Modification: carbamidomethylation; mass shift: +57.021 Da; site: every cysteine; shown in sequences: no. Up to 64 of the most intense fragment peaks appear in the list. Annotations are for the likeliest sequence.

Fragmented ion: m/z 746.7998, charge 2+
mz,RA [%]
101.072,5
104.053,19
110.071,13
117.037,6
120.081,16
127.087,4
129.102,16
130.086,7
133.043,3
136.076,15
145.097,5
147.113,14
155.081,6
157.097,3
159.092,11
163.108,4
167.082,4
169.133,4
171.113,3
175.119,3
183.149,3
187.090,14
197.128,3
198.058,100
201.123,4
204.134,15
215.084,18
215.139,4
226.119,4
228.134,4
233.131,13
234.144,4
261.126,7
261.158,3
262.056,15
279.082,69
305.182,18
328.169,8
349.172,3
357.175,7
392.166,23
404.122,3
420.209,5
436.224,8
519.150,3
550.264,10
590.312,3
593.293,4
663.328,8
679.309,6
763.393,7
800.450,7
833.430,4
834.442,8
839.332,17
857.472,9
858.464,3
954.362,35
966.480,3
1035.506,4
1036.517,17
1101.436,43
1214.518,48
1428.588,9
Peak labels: b2 = 279.082; y10 = 1214.518; y9 = 1101.436; y8 = 954.362; b3 = 392.166; immonium M = 104.053; b2-CH4SO = 215.084; y3 = 305.182; y7 = 839.332; immonium F = 120.081; y1-H2O = 129.102; y2 = 204.134; y1 = 147.113; int M(ox)L-CO = 233.131; y5 = 550.264; b3-CH4SO = 328.169; y4 = 436.224; int M(ox)L = 261.126; y1-NH3 = 130.086; y6 = 679.309; int CEN = 404.122; immonium C(cam) = 133.043; int DCEN = 519.150; int LF = 261.158
Proposed peptides:
#1 MM(ox)LFDCENMTGK (90%)
#2 M(ox)MLFDCENMTGK (10%)
The doubt is over which residue is modified.
Molecular formula: C60H97N15O21S4; Theoretical neutral mass: 1491.5866 Da; Error: -1.1 ppm; Explained intensity: 55%; Bonds covered: 10 of 11; Species: Danio rerio; Neutral mass: 1491.585 Da

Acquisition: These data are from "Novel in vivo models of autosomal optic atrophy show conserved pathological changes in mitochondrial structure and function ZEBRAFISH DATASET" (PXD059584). Sample organism: Danio rerio. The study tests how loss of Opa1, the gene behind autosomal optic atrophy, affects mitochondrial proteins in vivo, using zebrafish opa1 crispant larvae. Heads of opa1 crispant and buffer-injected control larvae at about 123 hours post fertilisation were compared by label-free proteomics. The digesting enzyme was trypsin. What were the spectra measured on? Q Exactive. The software merged each recognised isotope cluster into one peak at charge 1.